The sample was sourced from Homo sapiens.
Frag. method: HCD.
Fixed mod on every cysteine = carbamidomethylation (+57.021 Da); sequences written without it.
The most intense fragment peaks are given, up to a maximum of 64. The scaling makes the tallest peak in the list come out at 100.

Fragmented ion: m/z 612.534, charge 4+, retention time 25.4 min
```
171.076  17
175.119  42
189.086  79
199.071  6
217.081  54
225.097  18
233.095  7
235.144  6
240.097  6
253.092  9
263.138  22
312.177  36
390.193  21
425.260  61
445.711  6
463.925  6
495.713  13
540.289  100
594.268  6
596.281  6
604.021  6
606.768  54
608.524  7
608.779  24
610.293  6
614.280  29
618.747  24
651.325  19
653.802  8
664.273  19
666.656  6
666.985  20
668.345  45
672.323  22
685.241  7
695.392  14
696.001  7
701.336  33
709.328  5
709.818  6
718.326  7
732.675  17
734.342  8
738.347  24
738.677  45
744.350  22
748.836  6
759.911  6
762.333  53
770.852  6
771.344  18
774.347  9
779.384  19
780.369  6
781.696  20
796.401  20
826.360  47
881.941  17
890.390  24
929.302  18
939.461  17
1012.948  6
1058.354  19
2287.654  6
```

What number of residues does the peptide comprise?
20 residues in total.

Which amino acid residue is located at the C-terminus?
Arginine (R)

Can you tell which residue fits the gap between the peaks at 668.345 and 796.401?
Spacing 128.056 -> glutamine (Q), residue mass 128.059.

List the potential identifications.
1) SEESHDEDEIRPVQQQDLHR (99%)

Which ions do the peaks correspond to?
175.119 [y1] | 312.177 [y2] | 425.260 [y3] | 540.289 [y4] | 668.345 [y5] | 796.401 [y6] | 695.392 [y11++] | 463.925 [y11+++] | 759.911 [y12++] | 881.941 [y14++] | 939.461 [y15++] | 672.323 [y16+++] | 701.336 [y17+++] | 744.350 [y18+++] | 217.081 [b2] | 685.241 [b6] | 929.302 [b8] | 1058.354 [b9] | 664.273 [b11++] | 762.333 [b13++] | 826.360 [b14++] | 890.390 [b15++] | 651.325 [y5-NH3] | 779.384 [y6-NH3] | 390.193 [y6-NH3++] | 199.071 [b2-H2O] | 189.086 [a2] | 225.097 [SH internal] | 253.092 [HD internal]

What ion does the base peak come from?
The signal at m/z 540.289 corresponds to y4, namely the last 4 residues (DLHR), charge 1+.

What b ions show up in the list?
b2, b6, b8, b9, b11, b13, b14 and b15.

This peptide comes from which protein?
Outer mitochondrial transmembrane helix translocase (ATAD1, Q8NBU5), residues 319 to 338.